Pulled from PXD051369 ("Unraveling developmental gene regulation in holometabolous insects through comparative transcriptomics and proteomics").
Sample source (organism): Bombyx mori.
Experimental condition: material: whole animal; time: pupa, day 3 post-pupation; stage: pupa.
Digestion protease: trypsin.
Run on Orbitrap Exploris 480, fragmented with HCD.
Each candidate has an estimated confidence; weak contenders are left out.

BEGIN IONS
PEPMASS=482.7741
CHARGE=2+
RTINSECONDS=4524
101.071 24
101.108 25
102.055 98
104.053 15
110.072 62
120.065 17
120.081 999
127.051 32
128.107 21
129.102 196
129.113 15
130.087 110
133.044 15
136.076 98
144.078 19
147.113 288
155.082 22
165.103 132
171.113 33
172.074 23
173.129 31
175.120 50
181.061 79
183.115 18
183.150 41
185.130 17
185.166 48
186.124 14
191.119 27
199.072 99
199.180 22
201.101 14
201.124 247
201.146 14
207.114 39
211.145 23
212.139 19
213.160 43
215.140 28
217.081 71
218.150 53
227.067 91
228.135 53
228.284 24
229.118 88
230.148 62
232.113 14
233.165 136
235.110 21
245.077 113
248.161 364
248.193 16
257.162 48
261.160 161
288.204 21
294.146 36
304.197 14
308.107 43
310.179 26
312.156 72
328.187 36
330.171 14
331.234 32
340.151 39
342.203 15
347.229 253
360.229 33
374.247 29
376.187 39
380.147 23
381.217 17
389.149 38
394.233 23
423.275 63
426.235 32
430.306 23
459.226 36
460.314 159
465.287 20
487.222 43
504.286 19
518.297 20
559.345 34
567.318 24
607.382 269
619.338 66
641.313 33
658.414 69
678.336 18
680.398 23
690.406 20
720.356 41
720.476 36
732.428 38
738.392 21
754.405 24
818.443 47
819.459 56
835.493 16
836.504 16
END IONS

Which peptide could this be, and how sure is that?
{"EDIFIVTK": "99%"}

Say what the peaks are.
101.108 is imm. K, 102.055 is a1, 120.081 is imm. F, 129.102 is y1-H2O, 130.087 is y1-NH3, 147.113 is y1, 173.129 is int. VT-CO, 183.115 is int. VT-H2O, 185.166 is int. IV-CO, 201.124 is int. VT, 213.160 is int. IV, 217.081 is a2, 227.067 is b2-H2O, 229.118 is int. DI, 230.148 is y2-H2O, 233.165 is int. IF-CO, 245.077 is b2, 248.161 is y2, 261.160 is int. IF, 304.197 is y5++, 330.171 is a3, 340.151 is b3-H2O, 347.229 is y3, 360.229 is int. FIV, 374.247 is int. IFI, 376.187 is int. DIF, 460.314 is y4, 487.222 is b4-H2O, 607.382 is y5, 835.493 is y7, 836.504 is y7 iso1
Probably mixed in: FC(cam)VEVLAK (2+), giving 218.150 is y2, 308.107 is b2, 331.234 is y3, 430.306 is y4, 559.345 is y5, 658.414 is y6, 818.443 is y7